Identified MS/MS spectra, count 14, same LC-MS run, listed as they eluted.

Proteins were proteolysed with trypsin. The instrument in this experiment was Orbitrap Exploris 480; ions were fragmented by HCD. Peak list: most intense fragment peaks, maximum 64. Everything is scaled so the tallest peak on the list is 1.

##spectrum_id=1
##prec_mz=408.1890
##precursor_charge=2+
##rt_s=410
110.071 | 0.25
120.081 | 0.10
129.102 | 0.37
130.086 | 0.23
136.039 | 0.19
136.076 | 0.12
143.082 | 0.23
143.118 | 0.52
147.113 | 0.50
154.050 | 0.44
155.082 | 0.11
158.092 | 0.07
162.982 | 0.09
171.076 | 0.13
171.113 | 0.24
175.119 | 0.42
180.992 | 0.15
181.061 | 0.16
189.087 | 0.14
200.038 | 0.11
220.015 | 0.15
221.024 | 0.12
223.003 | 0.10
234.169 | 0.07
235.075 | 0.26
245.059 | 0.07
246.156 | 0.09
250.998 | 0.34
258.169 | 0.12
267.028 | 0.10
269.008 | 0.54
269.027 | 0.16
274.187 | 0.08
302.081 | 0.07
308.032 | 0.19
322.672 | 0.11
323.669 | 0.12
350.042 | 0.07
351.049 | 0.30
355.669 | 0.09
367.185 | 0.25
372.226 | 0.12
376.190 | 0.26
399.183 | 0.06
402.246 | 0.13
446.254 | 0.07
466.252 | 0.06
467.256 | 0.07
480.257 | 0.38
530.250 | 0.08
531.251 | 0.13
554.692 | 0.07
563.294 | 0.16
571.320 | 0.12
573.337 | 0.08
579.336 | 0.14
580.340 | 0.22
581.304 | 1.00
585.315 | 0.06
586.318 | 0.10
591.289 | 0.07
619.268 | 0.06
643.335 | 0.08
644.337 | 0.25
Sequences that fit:
1. SM[Oxidation]TAYAR [0.95]
Mods: oxidation on M2
Explained intensity: 26%
Neutral mass: 814.363 Da
Fragment assignments:
581.30 → y5
175.12 → y1
480.26 → y4
376.19 → parent-CH4SO²⁺
235.08 → b2
563.29 → y5-H2O
171.08 → b2-CH4SO
136.08 → imm Y
246.16 → y2
355.67 → y6-H2O²⁺
158.09 → y1-NH3
399.18 → parent-H2O²⁺

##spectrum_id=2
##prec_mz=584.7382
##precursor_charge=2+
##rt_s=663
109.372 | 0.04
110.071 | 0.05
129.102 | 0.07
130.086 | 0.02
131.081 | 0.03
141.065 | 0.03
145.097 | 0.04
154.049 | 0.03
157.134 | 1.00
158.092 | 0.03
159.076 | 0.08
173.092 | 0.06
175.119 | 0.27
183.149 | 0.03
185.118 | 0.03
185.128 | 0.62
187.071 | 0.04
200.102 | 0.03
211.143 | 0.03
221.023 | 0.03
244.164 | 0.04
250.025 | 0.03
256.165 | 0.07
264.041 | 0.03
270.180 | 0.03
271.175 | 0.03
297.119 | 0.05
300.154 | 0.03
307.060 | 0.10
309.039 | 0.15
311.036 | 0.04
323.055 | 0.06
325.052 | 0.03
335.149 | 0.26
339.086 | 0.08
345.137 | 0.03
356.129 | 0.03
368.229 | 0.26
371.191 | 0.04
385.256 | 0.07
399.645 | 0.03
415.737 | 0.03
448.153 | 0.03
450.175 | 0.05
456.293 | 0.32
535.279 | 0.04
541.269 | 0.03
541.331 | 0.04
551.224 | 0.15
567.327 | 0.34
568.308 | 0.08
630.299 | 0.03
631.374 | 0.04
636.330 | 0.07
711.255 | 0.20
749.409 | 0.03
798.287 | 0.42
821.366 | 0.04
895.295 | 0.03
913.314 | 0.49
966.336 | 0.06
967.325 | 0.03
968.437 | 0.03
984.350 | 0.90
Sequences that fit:
1. ALADSC[Carbamidomethyl]TDC[Carbamidomethyl]R [0.99]
Mods: carbamidomethylation on C6 and carbamidomethylation on C9
Explained intensity: 64%
Neutral mass: 1167.462 Da
Fragment assignments:
157.13 → a2
984.35 → y8
185.13 → b2
913.31 → y7
798.29 → y6
175.12 → y1
335.15 → y2
711.26 → y5
551.22 → y4
159.08 → internal-AD-CO
256.17 → b3
966.34 → y8-H2O
450.18 → y3
187.07 → internal-AD
371.19 → b4
967.33 → y8-NH3
300.15 → internal-LAD
895.30 → y7-H2O
448.15 → y7-H2O²⁺
399.65 → y6²⁺
356.13 → y5²⁺
158.09 → y1-NH3

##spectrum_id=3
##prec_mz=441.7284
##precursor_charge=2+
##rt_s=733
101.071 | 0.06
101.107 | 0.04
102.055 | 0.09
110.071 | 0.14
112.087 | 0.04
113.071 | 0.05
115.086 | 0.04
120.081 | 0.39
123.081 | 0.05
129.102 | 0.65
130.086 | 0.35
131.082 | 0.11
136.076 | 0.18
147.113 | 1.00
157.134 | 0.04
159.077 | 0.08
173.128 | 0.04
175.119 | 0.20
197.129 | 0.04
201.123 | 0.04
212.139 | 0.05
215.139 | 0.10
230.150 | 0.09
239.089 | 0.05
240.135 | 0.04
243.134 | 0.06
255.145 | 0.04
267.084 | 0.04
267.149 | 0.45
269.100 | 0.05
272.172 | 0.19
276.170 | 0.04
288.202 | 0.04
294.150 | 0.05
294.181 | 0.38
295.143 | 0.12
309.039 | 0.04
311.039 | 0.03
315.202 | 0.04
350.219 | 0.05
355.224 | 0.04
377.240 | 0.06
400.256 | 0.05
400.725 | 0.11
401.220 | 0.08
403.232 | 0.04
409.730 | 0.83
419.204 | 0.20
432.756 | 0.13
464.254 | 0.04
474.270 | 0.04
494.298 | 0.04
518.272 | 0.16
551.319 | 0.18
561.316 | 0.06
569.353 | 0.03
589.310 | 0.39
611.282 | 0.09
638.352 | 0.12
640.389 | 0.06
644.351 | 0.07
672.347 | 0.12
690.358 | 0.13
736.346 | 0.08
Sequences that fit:
1. RFDVAM[Oxidation]K [0.90]
Mods: oxidation on M6
Explained intensity: 52%
Neutral mass: 881.442 Da
Fragment assignments:
147.11 → y1
409.73 → parent-CH4SO²⁺
129.10 → y1-H2O
120.08 → imm F
589.31 → b5
130.09 → y1-NH3
419.20 → b3
518.27 → b4
672.35 → b6-CH4SO
230.15 → y2-CH4SO
736.35 → b6
561.32 → a5
400.26 → y4-CH4SO
294.15 → y2
112.09 → imm R-NH3
101.11 → imm K
464.25 → y4

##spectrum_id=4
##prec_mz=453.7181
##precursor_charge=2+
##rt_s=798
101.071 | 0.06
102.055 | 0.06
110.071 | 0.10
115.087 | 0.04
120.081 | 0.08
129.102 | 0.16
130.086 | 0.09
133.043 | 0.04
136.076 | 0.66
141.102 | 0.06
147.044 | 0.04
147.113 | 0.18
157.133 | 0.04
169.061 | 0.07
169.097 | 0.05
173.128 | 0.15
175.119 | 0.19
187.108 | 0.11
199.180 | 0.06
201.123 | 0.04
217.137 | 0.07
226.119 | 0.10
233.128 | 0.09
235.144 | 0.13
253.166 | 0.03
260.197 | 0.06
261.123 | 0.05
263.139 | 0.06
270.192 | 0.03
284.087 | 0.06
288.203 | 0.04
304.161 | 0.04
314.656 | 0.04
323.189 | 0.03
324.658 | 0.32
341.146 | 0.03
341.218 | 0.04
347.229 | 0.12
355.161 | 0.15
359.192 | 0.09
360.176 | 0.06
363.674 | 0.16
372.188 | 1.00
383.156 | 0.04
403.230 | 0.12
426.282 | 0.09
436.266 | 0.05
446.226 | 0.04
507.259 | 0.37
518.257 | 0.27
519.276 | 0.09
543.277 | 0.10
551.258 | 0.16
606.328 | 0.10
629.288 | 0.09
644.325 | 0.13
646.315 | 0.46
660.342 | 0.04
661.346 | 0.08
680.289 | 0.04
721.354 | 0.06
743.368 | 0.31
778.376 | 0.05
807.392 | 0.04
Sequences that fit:
1. YPQDVER [0.99]
Mods: none
Explained intensity: 48%
Neutral mass: 905.422 Da
Fragment assignments:
372.19 → y6²⁺
136.08 → imm Y
646.32 → y5
743.37 → y6
518.26 → y4
175.12 → y1
363.67 → y6-NH3²⁺
403.23 → y3
226.12 → internal-PQ
629.29 → y5-NH3
233.13 → a2
101.07 → imm Q
102.06 → imm E
261.12 → b2
314.66 → y5-H2O²⁺
304.16 → y2
341.15 → internal-PQD

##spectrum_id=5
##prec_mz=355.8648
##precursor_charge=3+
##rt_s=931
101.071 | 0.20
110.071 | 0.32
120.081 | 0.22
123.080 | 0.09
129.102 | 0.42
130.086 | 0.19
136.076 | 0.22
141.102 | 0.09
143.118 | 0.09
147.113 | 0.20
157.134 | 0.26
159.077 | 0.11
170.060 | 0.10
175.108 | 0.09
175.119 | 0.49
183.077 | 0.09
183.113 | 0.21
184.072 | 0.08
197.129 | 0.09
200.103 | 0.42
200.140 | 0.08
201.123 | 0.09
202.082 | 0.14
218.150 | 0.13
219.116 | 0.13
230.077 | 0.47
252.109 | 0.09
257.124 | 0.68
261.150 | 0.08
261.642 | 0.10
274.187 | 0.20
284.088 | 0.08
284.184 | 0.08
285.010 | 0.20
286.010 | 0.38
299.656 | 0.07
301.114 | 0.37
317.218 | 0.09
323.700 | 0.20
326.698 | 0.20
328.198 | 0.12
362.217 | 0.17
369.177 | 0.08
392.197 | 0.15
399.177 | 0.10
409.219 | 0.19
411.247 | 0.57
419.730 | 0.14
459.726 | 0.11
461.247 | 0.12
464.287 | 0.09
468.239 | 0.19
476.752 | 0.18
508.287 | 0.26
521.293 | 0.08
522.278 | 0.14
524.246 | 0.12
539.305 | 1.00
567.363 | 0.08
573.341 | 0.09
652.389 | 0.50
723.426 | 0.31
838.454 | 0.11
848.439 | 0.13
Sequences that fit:
1. INDAIQHVR [0.99]
Mods: none
Explained intensity: 42%
Neutral mass: 1064.573 Da
Fragment assignments:
539.31 → y4
411.25 → y3
652.39 → y5
175.12 → y1
301.11 → internal-NDA
110.07 → imm H
723.43 → y6
326.70 → y5²⁺
274.19 → y2
101.07 → imm Q
468.24 → y8-NH3²⁺
476.75 → y8²⁺
362.22 → y6²⁺
522.28 → y4-NH3
419.73 → y7²⁺
838.45 → y7
261.64 → y4-NH3²⁺
200.14 → a2
521.29 → y4-H2O

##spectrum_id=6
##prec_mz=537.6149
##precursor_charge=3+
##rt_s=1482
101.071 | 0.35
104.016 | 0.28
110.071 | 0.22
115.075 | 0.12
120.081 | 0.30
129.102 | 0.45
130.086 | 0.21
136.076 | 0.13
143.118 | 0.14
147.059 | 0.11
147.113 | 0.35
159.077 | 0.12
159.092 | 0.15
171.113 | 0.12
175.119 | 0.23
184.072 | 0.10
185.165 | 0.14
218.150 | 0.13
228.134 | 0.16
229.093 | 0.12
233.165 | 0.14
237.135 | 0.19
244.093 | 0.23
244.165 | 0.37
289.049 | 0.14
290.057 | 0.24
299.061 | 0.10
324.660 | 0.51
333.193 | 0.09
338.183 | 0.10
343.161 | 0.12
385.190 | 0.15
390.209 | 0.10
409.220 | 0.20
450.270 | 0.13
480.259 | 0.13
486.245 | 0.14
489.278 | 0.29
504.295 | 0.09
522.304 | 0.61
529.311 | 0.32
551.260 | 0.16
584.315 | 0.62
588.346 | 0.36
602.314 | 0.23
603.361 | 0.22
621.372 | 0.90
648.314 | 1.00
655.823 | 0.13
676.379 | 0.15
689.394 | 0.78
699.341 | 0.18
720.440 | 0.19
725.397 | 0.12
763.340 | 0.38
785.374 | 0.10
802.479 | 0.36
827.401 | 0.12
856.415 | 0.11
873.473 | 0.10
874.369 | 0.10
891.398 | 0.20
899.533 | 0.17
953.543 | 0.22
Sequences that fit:
1. VHTAIVVQDPTM[Oxidation]QR [0.99]
Mods: oxidation on M12
Explained intensity: 44%
Neutral mass: 1609.823 Da
Fragment assignments:
648.31 → y5
621.37 → b6
584.32 → y5-CH4SO
522.30 → b5
324.66 → y5²⁺
763.34 → y6
101.07 → imm Q
175.12 → y1
110.07 → imm H
603.36 → b6-H2O
891.40 → y7
409.22 → b4
720.44 → b7
237.14 → b2
699.34 → y6-CH4SO
551.26 → y4
343.16 → internal-VQD
827.40 → y7-CH4SO
338.18 → b3
874.37 → y7-NH3
504.30 → b5-H2O

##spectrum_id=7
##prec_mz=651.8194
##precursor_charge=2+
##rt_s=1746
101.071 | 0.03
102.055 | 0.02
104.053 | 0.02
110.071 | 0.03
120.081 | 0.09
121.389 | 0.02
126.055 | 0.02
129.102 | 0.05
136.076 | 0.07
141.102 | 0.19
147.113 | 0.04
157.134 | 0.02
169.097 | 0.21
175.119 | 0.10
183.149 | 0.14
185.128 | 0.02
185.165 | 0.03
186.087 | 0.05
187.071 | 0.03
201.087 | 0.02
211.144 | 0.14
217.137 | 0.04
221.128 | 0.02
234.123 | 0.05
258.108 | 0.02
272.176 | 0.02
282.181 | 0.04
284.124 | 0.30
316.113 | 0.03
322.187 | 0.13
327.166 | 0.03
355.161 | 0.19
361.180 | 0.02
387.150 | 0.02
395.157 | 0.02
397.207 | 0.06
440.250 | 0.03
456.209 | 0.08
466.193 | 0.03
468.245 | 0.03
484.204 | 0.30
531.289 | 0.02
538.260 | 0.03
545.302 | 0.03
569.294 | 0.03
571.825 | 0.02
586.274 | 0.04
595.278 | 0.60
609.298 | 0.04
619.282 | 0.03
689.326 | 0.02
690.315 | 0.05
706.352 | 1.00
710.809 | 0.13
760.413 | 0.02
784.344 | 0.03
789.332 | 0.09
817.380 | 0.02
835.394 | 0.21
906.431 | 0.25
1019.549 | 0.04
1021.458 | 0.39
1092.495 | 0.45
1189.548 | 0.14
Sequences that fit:
1. IPADAEPASEFR [0.99]
Mods: none
Explained intensity: 81%
Species: Streptomyces albidoflavus
Neutral mass: 1301.624 Da
Fragment assignments:
706.35 → y6
595.28 → y11²⁺
1092.50 → y10
1021.46 → y9
284.12 → internal-PAD
484.20 → internal-PADAE
906.43 → y8
835.39 → y7
169.10 → internal-PA
141.10 → internal-PA-CO
355.16 → internal-PADA
1189.55 → y11
211.14 → b2
183.15 → a2
322.19 → y2
175.12 → y1
120.08 → imm F
397.21 → b4
282.18 → b3
586.27 → y11-H2O²⁺
609.30 → y5
440.25 → a5
187.07 → internal-AD
468.25 → b5
538.26 → y4
316.11 → internal-DAE
689.33 → y6-NH3
817.38 → y7-H2O
102.06 → imm E
258.11 → internal-ADA
201.09 → internal-AE
387.15 → internal-ADAE

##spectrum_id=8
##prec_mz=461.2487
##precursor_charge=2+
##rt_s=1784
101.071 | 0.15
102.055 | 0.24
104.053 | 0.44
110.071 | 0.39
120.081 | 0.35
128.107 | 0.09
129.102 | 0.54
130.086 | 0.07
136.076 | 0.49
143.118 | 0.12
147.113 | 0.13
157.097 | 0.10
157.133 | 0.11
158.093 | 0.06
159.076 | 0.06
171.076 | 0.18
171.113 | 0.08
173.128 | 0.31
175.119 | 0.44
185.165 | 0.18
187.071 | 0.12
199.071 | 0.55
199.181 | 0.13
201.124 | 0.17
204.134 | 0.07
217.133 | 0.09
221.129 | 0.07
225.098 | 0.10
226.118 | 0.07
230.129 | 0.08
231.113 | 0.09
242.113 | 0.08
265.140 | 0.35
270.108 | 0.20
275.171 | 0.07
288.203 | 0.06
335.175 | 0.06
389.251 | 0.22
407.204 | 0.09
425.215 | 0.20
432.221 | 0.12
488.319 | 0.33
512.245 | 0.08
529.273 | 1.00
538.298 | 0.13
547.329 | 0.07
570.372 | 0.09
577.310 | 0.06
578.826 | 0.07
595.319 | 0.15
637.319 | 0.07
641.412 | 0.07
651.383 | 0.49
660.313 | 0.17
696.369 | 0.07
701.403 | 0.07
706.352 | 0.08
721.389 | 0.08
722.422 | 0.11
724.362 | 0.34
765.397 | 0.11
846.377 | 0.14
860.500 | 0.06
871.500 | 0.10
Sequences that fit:
1. GVAM[Oxidation]IVMGK [0.90]
Mods: oxidation on M4
Explained intensity: 15%
Neutral mass: 920.483 Da
Fragment assignments:
129.10 → a2
104.05 → imm M
147.11 → y1
765.40 → y7
157.10 → b2
547.33 → y5
701.40 → y7-CH4SO
204.13 → y2
130.09 → y1-NH3
335.18 → y3
Another precursor seems to contribute: HSSLLGEMPQER [z=3] - y1 175.12, b2 225.10, b4 425.22, y3 432.22, y4 529.27, b5 538.30, b6 595.32, y5 660.31, b7 724.36, y7 846.38

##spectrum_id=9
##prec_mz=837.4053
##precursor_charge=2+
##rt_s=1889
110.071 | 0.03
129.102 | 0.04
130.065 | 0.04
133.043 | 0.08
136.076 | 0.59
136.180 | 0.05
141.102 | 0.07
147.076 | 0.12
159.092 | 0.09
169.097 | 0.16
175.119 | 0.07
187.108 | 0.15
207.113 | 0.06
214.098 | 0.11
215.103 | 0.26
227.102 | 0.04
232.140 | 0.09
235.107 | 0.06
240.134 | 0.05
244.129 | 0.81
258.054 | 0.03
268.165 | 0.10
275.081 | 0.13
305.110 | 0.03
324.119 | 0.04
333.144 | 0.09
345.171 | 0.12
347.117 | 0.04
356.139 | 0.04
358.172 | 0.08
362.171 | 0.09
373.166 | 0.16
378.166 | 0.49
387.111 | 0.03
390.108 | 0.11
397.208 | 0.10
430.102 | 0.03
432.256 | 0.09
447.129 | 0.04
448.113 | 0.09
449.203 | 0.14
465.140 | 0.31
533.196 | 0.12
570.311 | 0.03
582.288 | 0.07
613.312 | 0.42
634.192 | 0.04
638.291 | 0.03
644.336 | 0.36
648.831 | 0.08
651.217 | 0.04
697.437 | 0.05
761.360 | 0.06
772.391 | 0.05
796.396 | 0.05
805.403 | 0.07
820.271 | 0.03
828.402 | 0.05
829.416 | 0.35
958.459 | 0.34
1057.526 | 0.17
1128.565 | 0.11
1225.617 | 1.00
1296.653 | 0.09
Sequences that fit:
1. DVYAPAVEGQPDTVGR [0.90]
Mods: none
Explained intensity: 62%
Neutral mass: 1672.796 Da
Fragment assignments:
1225.62 → y12
136.08 → imm Y
378.17 → b3
613.31 → y12²⁺
644.34 → y6
829.42 → y8
958.46 → y9
215.10 → b2
1057.53 → y10
169.10 → internal-AP
187.11 → a2
449.20 → b4
1128.57 → y11
397.21 → internal-PAVE
268.17 → internal-PAV
432.26 → y4
232.14 → y2
1296.65 → y13
648.83 → y13²⁺
582.29 → internal-PAVEGQ
141.10 → internal-AP-CO
175.12 → y1
207.11 → internal-YA-CO
235.11 → internal-YA
828.40 → parent-H2O²⁺
772.39 → y7
240.13 → internal-APA

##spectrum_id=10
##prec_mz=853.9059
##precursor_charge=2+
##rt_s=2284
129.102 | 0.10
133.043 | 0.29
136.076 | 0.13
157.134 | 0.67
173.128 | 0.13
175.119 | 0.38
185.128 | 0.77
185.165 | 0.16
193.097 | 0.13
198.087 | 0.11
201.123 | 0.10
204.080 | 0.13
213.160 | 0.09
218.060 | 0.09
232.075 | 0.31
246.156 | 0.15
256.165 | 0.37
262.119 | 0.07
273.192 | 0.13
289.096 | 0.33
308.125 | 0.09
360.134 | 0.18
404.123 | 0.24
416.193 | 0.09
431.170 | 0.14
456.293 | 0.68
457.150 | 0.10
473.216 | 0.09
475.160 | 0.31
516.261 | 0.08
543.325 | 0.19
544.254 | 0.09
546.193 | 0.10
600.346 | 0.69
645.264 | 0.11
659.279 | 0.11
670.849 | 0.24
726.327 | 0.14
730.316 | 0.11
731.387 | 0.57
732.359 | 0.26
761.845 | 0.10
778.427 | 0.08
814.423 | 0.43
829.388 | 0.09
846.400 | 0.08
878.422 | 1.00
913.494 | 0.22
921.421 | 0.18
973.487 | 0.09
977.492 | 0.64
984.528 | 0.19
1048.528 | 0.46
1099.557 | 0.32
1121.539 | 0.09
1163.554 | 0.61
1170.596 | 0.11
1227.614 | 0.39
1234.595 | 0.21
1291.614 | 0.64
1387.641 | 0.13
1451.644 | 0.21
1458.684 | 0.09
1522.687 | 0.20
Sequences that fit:
1. AIAC[Carbamidomethyl]GADAVM[Oxidation]MGSPLAR [0.98]
Mods: carbamidomethylation on C4 and oxidation on M10
Explained intensity: 81%
Neutral mass: 1705.797 Da
Fragment assignments:
878.42 → y8
185.13 → b2
600.35 → y6
456.29 → y4
157.13 → a2
1291.61 → y13
977.49 → y9
1163.55 → y11
731.39 → y7
1048.53 → y10
814.42 → y8-CH4SO
1227.61 → y13-CH4SO
175.12 → y1
256.17 → b3
289.10 → internal-AC[Carbamidomethyl]G
1099.56 → y11-CH4SO
232.08 → internal-AC[Carbamidomethyl]
133.04 → imm C(cam)
404.12 → internal-C[Carbamidomethyl]GAD
913.49 → y9-CH4SO
1234.60 → y12
1451.64 → y14
1522.69 → y15
543.33 → y5
984.53 → y10-CH4SO
360.13 → internal-AC[Carbamidomethyl]GA
246.16 → y2
726.33 → y14²⁺
204.08 → internal-AC[Carbamidomethyl]-CO
1387.64 → y14-CH4SO
659.28 → b7
1170.60 → y12-CH4SO
730.32 → b8
761.85 → y15²⁺
1458.68 → y15-CH4SO
218.06 → internal-C[Carbamidomethyl]G
416.19 → b4
544.25 → b6
829.39 → b9
473.22 → b5
516.26 → a6

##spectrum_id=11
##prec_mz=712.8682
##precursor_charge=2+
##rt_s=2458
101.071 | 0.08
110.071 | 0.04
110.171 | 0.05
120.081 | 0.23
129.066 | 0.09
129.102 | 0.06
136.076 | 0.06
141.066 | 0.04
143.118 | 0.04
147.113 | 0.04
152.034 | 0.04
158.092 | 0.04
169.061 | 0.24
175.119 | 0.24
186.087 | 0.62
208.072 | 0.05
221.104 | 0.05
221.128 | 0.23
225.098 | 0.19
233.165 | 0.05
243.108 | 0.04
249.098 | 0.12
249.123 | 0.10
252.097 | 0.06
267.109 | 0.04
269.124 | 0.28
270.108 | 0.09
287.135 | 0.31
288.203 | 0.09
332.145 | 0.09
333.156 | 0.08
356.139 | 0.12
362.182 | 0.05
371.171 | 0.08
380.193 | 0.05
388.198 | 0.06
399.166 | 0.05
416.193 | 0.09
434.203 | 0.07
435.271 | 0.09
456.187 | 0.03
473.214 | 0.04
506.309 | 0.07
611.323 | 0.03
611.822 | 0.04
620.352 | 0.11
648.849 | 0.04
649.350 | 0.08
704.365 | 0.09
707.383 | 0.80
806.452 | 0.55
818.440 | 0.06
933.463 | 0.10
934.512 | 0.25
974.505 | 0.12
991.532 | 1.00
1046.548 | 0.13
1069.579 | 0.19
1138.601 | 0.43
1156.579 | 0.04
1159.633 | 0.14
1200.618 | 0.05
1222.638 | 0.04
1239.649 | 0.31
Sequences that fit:
1. GQTFGQVSNAFIR [0.99]
Mods: none
Explained intensity: 72%
Species: Streptomyces albidoflavus
Neutral mass: 1423.722 Da
Fragment assignments:
991.53 → y9
707.38 → y6
186.09 → b2
806.45 → y7
1138.60 → y10
1239.65 → y11
287.14 → b3
269.12 → b3-H2O
934.51 → y8
175.12 → y1
169.06 → b2-NH3
221.13 → internal-TF-CO
120.08 → imm F
974.51 → y9-NH3
620.35 → y5
249.12 → internal-TF
416.19 → b4-H2O
288.20 → y2
435.27 → y3
270.11 → b3-NH3
333.16 → internal-FGQ
101.07 → imm Q
506.31 → y4
434.20 → b4
158.09 → a2
611.82 → y11-H2O²⁺ 13C
473.21 → b5-H2O
611.32 → y11-H2O²⁺

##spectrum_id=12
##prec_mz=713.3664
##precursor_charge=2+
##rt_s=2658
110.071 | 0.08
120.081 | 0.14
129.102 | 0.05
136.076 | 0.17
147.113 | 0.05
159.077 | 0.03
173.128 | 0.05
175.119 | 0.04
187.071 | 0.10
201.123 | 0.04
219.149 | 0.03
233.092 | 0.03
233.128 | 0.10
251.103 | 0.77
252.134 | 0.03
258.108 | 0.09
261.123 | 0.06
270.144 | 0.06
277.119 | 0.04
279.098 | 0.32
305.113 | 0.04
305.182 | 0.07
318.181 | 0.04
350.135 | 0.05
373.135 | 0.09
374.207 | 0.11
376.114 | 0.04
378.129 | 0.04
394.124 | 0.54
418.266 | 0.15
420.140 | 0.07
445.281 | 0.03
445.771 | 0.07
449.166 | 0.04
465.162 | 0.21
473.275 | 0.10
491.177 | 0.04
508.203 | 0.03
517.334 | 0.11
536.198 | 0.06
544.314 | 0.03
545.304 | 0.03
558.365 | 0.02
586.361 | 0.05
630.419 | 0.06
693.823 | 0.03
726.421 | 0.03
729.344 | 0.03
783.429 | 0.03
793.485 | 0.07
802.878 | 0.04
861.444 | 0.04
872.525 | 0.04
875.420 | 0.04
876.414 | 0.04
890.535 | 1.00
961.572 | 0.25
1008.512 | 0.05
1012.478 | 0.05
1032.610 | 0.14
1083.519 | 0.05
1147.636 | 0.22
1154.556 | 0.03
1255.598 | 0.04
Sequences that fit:
1. DYDAAPYLVLGTK [0.99]
Mods: none
Explained intensity: 77%
Species: Streptomyces albidoflavus
Neutral mass: 1424.718 Da
Fragment assignments:
890.54 → y8
251.10 → a2
394.12 → b3
279.10 → b2
961.57 → y9
1147.64 → y11
465.16 → b4
136.08 → imm Y
418.27 → y4
1032.61 → y10
374.21 → internal-PYL
517.33 → y5
473.28 → internal-PYLV
233.13 → internal-PY-CO
187.07 → internal-DA
258.11 → internal-DAA
305.18 → y3
793.49 → y7
445.77 → y8²⁺
261.12 → internal-PY
630.42 → y6
536.20 → b5
129.10 → y1-H2O
586.36 → internal-PYLVL
350.14 → internal-YDA
147.11 → y1
376.11 → b3-H2O
872.53 → y8-H2O
159.08 → internal-GT
508.20 → a5

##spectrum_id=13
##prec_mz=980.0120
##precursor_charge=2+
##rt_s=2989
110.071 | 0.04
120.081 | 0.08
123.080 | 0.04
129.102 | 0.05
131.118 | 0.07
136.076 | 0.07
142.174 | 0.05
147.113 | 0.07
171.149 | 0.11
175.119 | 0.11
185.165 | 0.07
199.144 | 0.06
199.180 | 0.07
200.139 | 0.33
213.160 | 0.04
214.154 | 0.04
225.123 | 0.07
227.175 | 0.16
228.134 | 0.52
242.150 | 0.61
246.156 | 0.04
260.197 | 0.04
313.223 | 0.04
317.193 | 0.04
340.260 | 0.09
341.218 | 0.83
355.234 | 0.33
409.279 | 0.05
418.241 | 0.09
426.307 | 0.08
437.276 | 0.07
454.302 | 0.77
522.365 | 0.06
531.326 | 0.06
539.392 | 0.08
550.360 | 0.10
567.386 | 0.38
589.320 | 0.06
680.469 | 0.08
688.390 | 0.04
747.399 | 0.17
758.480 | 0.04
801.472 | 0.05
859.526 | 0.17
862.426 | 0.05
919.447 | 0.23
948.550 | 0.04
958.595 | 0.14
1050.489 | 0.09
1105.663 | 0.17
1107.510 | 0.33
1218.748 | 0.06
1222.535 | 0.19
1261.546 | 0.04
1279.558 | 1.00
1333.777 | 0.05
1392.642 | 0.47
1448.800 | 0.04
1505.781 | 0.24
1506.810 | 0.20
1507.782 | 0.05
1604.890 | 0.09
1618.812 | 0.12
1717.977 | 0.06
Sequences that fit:
1. NIILLIGDGMGDSEITAAR [0.99]
Mods: none
Explained intensity: 66%
Neutral mass: 1958.009 Da
Fragment assignments:
1279.56 → y13
341.22 → b3
454.30 → b4
228.13 → b2
1392.64 → y14
567.39 → b5
1107.51 → y11
200.14 → a2
919.45 → y9
1222.54 → y12
747.40 → y7
227.18 → internal-II
1618.81 → y16
175.12 → y1
550.36 → b5-NH3
418.24 → y4
340.26 → internal-IIL
1050.49 → y10
426.31 → a4
680.47 → b6
539.39 → a5
437.28 → b4-NH3
199.18 → internal-II-CO
531.33 → y5
862.43 → y8
1261.55 → y13-H2O
317.19 → y3
246.16 → y2
313.22 → a3

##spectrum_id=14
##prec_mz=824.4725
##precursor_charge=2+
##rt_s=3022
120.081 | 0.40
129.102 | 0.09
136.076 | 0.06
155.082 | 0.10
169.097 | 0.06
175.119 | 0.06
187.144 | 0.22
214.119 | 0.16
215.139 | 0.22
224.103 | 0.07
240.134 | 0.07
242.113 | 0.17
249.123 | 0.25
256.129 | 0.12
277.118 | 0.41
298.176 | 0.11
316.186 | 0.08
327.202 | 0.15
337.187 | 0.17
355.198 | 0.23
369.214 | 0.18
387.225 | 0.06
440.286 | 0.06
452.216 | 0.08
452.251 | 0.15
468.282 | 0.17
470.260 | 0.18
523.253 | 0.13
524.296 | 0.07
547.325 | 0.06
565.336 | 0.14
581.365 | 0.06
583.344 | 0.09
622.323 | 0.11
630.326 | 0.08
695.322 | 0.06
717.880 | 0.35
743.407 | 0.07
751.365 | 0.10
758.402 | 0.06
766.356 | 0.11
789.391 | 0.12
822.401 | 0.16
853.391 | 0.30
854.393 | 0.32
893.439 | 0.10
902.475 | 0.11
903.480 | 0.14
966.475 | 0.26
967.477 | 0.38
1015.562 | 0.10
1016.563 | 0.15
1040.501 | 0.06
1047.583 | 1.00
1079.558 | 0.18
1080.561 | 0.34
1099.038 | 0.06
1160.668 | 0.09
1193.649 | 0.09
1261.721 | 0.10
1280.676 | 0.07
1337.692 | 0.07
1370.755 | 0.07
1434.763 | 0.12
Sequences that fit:
1. TLTATLPAYLNALTGK [0.90]
Mods: none
Explained intensity: 26%
Neutral mass: 1646.930 Da
Fragment assignments:
1047.58 → y10
187.14 → a2
215.14 → b2
369.21 → b4-H2O
470.26 → b5-H2O
298.18 → b3-H2O
1261.72 → y12
129.10 → y1-H2O
583.34 → b6-H2O
1160.67 → y11
316.19 → b3
630.33 → internal-PAYLNA
524.30 → y10²⁺
136.08 → imm Y
387.23 → b4
Another precursor seems to contribute: VNPGSIILSAEMM[Oxidation]LR [z=2] - y1 175.12, b2 214.12, y5 695.32, y6 766.36, y7 853.39, y8 966.48, y9 1079.56